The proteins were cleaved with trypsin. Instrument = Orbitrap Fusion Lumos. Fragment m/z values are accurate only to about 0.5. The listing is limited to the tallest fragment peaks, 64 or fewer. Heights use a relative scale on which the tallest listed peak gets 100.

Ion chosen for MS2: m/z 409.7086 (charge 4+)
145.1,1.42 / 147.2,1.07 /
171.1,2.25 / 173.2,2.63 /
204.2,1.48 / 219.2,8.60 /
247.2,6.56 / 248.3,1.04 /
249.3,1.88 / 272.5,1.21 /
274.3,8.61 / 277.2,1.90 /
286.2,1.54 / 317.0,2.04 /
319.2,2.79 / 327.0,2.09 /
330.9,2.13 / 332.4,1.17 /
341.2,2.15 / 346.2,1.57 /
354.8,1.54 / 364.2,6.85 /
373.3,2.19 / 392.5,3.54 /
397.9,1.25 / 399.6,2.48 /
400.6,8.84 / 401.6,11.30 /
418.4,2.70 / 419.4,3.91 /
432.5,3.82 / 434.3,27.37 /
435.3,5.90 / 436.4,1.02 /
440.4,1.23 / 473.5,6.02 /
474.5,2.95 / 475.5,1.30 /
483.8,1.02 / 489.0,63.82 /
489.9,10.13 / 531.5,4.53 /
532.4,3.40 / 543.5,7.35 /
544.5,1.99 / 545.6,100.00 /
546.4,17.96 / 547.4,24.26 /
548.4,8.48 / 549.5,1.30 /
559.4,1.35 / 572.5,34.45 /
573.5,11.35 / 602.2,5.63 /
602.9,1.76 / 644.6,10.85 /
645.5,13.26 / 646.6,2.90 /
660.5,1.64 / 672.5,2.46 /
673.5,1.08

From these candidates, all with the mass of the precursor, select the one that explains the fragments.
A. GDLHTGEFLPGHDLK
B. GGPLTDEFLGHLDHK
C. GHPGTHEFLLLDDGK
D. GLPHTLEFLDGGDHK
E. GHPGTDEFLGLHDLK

Candidate C. Matches (b and y ions) = 5 for A, 7 for B, 16 for C, 4 for D and 6 for E.

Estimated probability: 99%
Peak annotations: 274.3 y5^2 or b3-H2O | 319.2 y3 | 401.6 b11^3 | 434.3 y4 | 435.3 y4 M+1 | 489.0 b9^2 | 545.6 b10^2 | 547.4 y5 | 548.4 y5 M+1 | 644.6 y11^2